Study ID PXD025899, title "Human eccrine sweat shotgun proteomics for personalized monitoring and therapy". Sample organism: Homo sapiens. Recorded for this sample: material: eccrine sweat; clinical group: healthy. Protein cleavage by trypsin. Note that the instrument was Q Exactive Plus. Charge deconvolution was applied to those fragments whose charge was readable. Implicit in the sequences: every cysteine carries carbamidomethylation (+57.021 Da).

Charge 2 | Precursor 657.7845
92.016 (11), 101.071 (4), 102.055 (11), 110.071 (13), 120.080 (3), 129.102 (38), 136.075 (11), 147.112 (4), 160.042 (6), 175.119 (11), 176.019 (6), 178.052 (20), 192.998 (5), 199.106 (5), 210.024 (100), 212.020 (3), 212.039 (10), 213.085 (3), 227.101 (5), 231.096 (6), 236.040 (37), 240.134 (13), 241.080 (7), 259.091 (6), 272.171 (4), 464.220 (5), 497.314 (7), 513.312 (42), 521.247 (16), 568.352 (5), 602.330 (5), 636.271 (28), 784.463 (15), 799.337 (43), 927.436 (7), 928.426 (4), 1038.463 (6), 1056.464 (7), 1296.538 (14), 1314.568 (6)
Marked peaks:
m/z 175.119: y1 +R
m/z 521.247: y5
m/z 636.271: y6 +D
m/z 799.337: y7 +Y
m/z 927.436: y8 +K
m/z 464.220: y8²⁺
m/z 1056.464: y9 +E
m/z 259.091: b2 +EE
m/z 1038.463: y9-H2O
m/z 241.080: b2-H2O
m/z 102.055: a1
m/z 231.096: a2
m/z 136.075: immonium Y
Rank 1: EEEKYDMSGAR
Confidence: 99%
Theoretical neutral mass: 1313.5558 Da; Intensity explained: 30%; Protein match: Caspase-14 (CASP14, P31944); Protein positions: 8-18; Observed mass: 1313.554 Da; Order taken from the database: M7-A10